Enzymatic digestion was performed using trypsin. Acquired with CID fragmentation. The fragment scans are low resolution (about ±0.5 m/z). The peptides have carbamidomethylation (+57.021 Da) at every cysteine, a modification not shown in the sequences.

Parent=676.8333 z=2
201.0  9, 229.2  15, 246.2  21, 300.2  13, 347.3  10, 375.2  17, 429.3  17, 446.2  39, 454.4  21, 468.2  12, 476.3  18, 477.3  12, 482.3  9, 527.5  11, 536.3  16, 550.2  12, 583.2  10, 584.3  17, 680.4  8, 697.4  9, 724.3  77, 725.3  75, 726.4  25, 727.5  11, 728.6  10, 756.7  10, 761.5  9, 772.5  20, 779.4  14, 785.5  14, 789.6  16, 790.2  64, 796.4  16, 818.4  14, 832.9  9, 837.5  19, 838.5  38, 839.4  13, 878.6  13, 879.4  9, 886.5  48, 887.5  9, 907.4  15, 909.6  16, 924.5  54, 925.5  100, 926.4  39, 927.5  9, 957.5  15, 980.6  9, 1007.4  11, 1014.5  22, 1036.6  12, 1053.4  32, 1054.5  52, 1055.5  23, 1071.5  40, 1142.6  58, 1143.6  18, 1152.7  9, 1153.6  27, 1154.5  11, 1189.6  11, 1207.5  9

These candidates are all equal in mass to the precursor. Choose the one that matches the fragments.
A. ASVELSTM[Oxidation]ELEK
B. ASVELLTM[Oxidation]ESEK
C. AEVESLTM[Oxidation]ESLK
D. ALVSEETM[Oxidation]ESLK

Candidate C. Matched b and y ions: 0 for A, 0 for B, 11 for C and 4 for D.

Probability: 99%
Fragment annotation: 201.0: b2, 300.2: b3, 347.3: y3, 429.3: b4, 476.3: y4, 527.5: y9²⁺, 724.3: y6, 837.5: y7, 907.4: y8-NH3, 924.5: y8, 1053.4: y9, 1152.7: y10